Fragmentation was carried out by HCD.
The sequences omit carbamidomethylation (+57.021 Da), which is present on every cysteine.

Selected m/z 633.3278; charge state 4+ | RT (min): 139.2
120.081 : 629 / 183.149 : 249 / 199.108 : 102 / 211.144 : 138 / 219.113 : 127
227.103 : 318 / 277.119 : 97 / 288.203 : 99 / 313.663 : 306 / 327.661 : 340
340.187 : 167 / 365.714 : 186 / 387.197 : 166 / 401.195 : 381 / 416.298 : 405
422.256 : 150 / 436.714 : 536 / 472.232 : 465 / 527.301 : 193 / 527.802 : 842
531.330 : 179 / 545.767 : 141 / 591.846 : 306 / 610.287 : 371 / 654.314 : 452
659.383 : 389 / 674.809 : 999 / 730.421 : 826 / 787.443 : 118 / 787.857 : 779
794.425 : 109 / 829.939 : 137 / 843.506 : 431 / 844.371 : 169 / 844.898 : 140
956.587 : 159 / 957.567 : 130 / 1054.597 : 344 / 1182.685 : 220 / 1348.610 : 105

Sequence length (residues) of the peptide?
22 residues long.

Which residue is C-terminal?
K, lysine.

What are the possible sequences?
1. M[+15.9949]VRGGHFAAFEEPELLAQDIRK - secure

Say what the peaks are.
immonium F 120.081
internal-EP-CO 199.108
a2 219.113
internal-EP 227.103
internal-FE 277.119
b6^2 327.661
internal-PEL 340.187
y6^2 365.714
b7^2 401.195
y3 416.298
y7^2 422.256
b8^2 436.714
b9^2 472.232
y4 531.330
b10^2 545.767
y10^2 591.846
b11^2 610.287
b6 654.314
y5 659.383
b12^2 674.809
y6 730.421
b14^2 787.857
y13^2 794.425
y14^2 829.939
y7 843.506
y8 956.587
y10 1182.685
b12 1348.610

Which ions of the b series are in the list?
b6, b7, b8, b9, b10, b11, b12 and b14.